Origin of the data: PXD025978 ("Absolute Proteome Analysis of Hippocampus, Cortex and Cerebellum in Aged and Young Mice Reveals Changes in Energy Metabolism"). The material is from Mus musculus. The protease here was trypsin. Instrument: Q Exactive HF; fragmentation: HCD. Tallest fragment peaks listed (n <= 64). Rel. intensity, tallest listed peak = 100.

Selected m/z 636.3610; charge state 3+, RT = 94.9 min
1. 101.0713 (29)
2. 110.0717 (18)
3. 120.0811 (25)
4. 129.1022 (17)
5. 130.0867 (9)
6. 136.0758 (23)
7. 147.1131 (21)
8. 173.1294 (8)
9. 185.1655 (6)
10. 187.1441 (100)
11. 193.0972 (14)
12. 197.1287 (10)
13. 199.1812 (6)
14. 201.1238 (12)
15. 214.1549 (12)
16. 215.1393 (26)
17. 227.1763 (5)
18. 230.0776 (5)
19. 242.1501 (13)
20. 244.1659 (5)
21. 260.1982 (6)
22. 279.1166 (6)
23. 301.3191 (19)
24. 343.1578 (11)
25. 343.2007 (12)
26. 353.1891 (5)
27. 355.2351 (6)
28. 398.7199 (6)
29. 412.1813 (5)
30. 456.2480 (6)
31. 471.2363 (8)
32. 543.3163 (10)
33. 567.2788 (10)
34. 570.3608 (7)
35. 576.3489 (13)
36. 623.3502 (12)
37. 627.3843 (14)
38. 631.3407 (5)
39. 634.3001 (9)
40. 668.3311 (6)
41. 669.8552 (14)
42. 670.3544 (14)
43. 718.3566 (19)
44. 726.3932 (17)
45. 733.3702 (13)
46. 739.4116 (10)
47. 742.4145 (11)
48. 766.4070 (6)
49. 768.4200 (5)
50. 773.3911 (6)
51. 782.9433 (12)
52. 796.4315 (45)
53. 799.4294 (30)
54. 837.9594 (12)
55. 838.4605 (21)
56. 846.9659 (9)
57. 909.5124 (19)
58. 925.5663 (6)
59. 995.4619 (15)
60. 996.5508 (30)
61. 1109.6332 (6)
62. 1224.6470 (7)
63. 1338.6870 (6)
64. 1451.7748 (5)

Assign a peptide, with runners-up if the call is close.
TLQLLNDLSIGYSSVRK
Conf.: 99%

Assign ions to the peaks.
immonium Q (101.0713), y1-H2O (129.1022), y1-NH3 (130.0867), immonium Y (136.0758), y1 (147.1131), internal LS-CO (173.1294), a2 (187.1441), b2-H2O (197.1287), internal LL-CO (199.1812), internal LS (201.1238), internal LQ-CO (214.1549), b2 (215.1393), internal LL (227.1763), internal ND (230.0776), internal LQ (242.1501), b3 (343.2007), internal LQL (355.2351), y7 2+ (398.7199), internal LLND (456.2480), y5 (576.3489), y12 2+ (669.8552), y12 2+ isotope (670.3544), y13 2+ (726.3932), y6 (739.4116), y14 2+ (782.9433), y7 (796.4315), y15-H2O 2+ (837.9594), y15-NH3 2+ (838.4605), y15 2+ (846.9659), y8 (909.5124), y9 (996.5508), y10 (1109.6332), y11 (1224.6470), y12 (1338.6870), y13 (1451.7748)

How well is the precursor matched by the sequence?
Theoretical m/z 636.3581; mass error +4.6 ppm.